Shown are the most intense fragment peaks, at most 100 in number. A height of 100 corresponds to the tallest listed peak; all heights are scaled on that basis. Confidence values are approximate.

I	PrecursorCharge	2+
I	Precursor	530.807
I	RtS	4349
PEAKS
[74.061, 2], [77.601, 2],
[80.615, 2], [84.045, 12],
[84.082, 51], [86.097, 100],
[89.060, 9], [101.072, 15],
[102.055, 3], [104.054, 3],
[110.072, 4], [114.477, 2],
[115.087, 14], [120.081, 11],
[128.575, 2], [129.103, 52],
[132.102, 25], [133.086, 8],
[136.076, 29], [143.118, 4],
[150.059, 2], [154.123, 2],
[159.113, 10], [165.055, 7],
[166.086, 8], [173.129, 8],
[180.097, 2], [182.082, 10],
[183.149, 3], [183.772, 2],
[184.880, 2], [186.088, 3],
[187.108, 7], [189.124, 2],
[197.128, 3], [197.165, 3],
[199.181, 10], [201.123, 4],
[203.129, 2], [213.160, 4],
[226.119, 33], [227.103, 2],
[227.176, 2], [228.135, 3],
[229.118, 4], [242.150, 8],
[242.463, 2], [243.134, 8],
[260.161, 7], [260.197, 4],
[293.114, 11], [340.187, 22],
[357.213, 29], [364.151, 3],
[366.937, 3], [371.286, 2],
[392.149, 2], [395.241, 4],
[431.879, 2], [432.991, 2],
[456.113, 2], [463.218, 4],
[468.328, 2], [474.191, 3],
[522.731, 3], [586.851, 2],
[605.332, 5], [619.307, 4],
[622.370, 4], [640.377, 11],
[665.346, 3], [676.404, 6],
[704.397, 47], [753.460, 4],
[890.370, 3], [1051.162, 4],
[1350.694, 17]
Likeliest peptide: TVVGVFTAPGL
Certainty: 0.50
Lower-ranked matches: TVVGVFTPAGL (prob. 0.45)
Fragment matches under the best match:
- a1, 74.061
- imm L/I, 86.097
- imm F, 120.081
- y1, 132.102
- a2, 173.129
- y2, 189.124
- b2, 201.123
- int APG, 226.119
- b4, 357.213
- y6, 605.332
- a7, 676.404
- b7, 704.397

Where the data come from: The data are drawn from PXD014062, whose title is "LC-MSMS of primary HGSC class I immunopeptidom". The biological material was derived from Homo sapiens. The sample: material: ovarian tumor tissue; clinical group: high-grade serous ovarian carcinoma; extract: MHC class I immunoprecipitated peptides (W6/32). Protease digestion: not performed. MS/MS acquired on Q Exactive HF.